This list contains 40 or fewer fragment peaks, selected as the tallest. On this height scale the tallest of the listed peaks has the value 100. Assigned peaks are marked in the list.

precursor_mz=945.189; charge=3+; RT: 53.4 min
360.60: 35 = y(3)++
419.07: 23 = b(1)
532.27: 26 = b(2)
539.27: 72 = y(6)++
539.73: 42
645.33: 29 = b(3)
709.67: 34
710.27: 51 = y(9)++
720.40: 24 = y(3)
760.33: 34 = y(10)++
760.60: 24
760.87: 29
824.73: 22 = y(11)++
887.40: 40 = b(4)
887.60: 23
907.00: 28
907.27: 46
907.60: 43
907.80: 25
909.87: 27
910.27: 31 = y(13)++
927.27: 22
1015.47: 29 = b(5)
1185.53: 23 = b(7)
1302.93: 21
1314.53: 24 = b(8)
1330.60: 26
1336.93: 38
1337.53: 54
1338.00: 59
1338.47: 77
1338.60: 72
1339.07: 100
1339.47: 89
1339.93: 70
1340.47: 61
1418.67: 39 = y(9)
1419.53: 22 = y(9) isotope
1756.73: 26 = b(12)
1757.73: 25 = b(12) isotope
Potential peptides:
* [+304.2071]-NILK[+114.0317]QGIETPEDQNDLRK[+304.2071] [0.90]
Theoretical neutral mass: 2832.5478 Da; Matched intensity: 36%; Bonds covered: 10 of 17; From protein: Splicing factor 1 (SF1, Q15637); Residues: 224-241; Taxon: Homo sapiens; Neutral mass: 2832.545 Da

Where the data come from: Origin (species): Homo sapiens. The sample: material: pluripotent stem cell chromatin; extract: anti-PCGF3+5 chromatin immunoprecipitation (RIME). The digest was prepared with trypsin. Spectra were recorded on Orbitrap Fusion Lumos using CID fragmentation. Fragment masses are of low resolution, good to about 0.5 m/z.